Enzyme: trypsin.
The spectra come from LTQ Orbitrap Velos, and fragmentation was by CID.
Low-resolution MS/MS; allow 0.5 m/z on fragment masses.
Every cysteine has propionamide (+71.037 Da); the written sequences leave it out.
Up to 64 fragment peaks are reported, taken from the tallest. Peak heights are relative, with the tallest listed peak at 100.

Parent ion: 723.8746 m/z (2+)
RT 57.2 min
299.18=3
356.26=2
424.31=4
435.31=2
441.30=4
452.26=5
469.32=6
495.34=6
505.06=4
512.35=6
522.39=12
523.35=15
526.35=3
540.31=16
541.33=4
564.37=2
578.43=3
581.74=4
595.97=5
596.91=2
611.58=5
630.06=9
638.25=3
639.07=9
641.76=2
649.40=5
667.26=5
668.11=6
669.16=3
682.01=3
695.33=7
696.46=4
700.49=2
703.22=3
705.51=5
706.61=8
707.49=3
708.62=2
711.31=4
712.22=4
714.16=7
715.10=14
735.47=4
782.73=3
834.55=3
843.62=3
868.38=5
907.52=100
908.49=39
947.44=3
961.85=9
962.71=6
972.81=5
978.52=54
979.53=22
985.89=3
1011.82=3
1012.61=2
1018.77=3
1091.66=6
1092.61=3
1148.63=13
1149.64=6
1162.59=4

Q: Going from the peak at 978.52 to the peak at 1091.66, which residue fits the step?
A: Measured gap 113.14 versus residue mass 113.08: a match to leucine or isoleucine (L/I).

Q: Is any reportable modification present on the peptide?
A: No, nothing to report.

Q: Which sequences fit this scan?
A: IGQGLAPDMEFIR
Posterior probability: 0.99
Lower-ranked matches: n/a

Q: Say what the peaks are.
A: {"299.18": "b(3)", "356.26": "b(4)", "435.31": "y(3)", "441.30": "a(5)", "452.26": "b(5)-NH3", "469.32": "b(5)", "512.35": "a(6)", "522.39": "b(6)-H2O", "523.35": "b(6)-NH3", "540.31": "b(6)", "541.33": "b(6) isotope", "564.37": "y(4)", "630.06": "y(11)-H2O^2", "639.07": "y(11)^2", "695.33": "y(5)", "696.46": "y(5) isotope", "715.10": "p-H2O^2", "735.47": "b(8)-NH3", "907.52": "y(7)", "908.49": "y(7) isotope", "978.52": "y(8)", "979.53": "y(8) isotope", "1091.66": "y(9)", "1092.61": "y(9) isotope", "1148.63": "y(10)", "1149.64": "y(10) isotope"}

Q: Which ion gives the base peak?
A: The peak at m/z 907.52 is y(7): the last 7 residues (PDMEFIR), charge 1+.

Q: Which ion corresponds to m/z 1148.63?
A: m/z: 1148.63 | Ion: y(10) | Description: the last 10 residues (GLAPDMEFIR), charge 1+

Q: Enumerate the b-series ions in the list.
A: b3, b4, b5 and b6.

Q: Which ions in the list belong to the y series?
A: y3, y4, y5, y7, y8, y9, y10 and y11.